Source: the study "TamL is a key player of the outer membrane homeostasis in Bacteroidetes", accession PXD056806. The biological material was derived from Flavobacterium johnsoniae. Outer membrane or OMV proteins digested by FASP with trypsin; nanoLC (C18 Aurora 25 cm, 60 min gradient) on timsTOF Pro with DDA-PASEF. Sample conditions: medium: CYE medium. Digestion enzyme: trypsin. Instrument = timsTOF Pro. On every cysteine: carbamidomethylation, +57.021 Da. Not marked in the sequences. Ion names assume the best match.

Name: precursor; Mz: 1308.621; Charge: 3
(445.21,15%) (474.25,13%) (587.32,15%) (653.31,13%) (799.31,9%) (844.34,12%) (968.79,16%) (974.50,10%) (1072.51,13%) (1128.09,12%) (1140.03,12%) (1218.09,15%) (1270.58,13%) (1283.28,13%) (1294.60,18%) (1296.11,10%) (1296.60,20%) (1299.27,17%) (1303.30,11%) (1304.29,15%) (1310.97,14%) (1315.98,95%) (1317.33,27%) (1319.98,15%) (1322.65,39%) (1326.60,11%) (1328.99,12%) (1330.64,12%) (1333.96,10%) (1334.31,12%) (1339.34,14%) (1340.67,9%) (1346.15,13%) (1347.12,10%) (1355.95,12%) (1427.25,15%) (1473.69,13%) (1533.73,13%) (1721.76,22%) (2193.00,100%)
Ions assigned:
- 474.25: y5
- 587.32: y6
- 653.31: y13^2+
- 844.34: b9-NH3
- 1296.11: y26^2+
- 1296.60: y26^2+ 13C
- 2193.00: y22
Assignment: GNSSVSNSQPLYVIDGIPM[Oxidation]LNSGSGQPNDTFGSLAGGNR
Certainty: 60%
Close rivals: nothing close